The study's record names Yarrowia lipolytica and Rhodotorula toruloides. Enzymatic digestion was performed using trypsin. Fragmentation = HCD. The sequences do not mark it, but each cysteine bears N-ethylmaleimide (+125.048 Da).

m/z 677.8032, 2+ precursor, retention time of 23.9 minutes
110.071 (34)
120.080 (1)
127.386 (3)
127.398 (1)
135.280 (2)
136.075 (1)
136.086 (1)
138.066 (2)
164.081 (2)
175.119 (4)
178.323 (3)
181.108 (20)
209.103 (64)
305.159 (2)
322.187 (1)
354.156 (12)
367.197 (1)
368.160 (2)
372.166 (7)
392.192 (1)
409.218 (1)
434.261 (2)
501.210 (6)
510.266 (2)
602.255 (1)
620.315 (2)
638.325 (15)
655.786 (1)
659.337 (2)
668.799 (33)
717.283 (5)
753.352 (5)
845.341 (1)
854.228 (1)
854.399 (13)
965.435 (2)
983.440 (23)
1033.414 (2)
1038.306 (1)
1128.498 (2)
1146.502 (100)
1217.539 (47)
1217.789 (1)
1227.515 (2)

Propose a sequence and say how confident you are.
HAYETDQTSFR
Confidence in the match: firm, 99%

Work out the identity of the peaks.
y9 1146.502, b2 209.103, y10 1217.539, imm(H) 110.071, precursor-18^2+ 668.799, y8 983.440, a2 181.108, y5 638.325, y7 854.399, b3-18 354.156, b3 372.166, b4 501.210, y6 753.352, b6 717.283, y1 175.119, y9-18 1128.498, y8-18 965.435, y5-18 620.315, y4 510.266, y2-17 305.159, b9 1033.414, b7 845.341, y3 409.218, b5 602.255, y2 322.187, y3-17 392.192, imm(Y) 136.075, imm(F) 120.080

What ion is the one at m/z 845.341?
What appears at m/z 845.341 is b7, namely the first 7 residues (HAYETDQ), charge 1+.

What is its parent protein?
RHTO0S03e10792g1_1 (RHTO0S_03e10792g, A0A061AN40, Rhodotorula toruloides), residues 1026 to 1036; number of other genes with the same peptide: 1.